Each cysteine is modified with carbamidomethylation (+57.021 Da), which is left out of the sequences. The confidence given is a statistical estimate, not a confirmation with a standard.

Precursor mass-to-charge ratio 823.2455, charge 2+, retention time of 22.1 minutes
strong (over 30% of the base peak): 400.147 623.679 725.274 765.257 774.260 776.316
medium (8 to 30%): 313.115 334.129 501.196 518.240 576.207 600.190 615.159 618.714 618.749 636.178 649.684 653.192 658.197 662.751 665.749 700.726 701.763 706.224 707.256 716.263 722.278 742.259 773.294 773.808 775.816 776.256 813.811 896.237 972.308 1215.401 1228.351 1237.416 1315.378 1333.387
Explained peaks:
- y4, 501.20
- y5-H3PO4, 518.24
- b7, 576.21
- precursor-H3PO4++, 774.26
- y9-H3PO4, 972.31
- y12-H3PO4, 1215.40
- b13-H3PO4, 1228.35
- b14-H3PO4, 1315.38
Potential peptides:
#1 M(+15.99)GGAGGEGS(+79.97)DDDT(+79.97)SLT, probability 40%
#2 M(+15.99)GGAGGEGS(+79.97)DDDTS(+79.97)LT, probability 35%
#3 M(+15.99)GGAGGEGS(+79.97)DDDTSLT(+79.97), probability 5%
Protein: START domain-containing protein 10 (STARD10, Q9Y365); Location: 276-291; Protein's organism: Homo sapiens; Precursor neutral mass: 1644.476 Da

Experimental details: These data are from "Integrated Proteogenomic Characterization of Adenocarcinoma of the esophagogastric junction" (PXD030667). Sample species: Homo sapiens. The protein sample was treated with trypsin for digestion. Data were collected on autoflex.